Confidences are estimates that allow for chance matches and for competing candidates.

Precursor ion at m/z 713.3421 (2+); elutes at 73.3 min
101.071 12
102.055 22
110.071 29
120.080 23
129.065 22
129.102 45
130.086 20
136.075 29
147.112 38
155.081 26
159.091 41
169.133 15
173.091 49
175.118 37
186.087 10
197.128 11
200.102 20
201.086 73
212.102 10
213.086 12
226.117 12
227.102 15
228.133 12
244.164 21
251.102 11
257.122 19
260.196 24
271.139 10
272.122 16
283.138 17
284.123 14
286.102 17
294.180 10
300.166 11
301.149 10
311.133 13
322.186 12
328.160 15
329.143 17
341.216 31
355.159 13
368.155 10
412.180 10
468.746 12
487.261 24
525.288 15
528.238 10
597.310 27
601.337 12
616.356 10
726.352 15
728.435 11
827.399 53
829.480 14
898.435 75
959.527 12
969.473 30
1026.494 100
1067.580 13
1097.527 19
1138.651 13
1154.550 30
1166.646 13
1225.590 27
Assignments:
m/z 175.118: y1
m/z 322.186: y2
m/z 597.310: y4
m/z 726.352: y5
m/z 827.399: y6
m/z 898.435: y7
m/z 969.473: y8
m/z 1026.494: y9
m/z 1097.527: y10
m/z 1154.550: y11
m/z 1225.590: y12
m/z 201.086: b2
m/z 272.122: b3
m/z 329.143: b4
m/z 528.238: b7
m/z 311.133: b4-H2O
m/z 173.091: a2
m/z 301.149: a4
m/z 129.065: internal AG
m/z 186.087: internal GAG
m/z 200.102: internal AGA
m/z 257.122: internal AGAG
m/z 271.139: internal AGAA
m/z 101.071: Q immonium
m/z 102.055: E immonium
m/z 120.080: F immonium
Suggested sequence: AEAGAGAATEFQFR (99%)
Modified residues: none; Elemental formula: C62H92N18O21; Calculated monoisotopic mass: 1424.6684 Da; Precursor error: +0.8 ppm; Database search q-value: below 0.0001; Source protein: Ribosomal protein S10 (RPS10, A0A671YT25); Taxon: Sparus aurata

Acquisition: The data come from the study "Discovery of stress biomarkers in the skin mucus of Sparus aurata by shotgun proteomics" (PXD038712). Sample source (organism): Sparus aurata. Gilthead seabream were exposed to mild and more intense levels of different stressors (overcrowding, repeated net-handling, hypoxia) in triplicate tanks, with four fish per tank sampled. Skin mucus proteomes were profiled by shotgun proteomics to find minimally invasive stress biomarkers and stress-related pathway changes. Experimental condition: material: skin mucus; treatment: hypoxia. Proteins were subjected to digestion with trypsin. For these measurements the instrument was Q Exactive.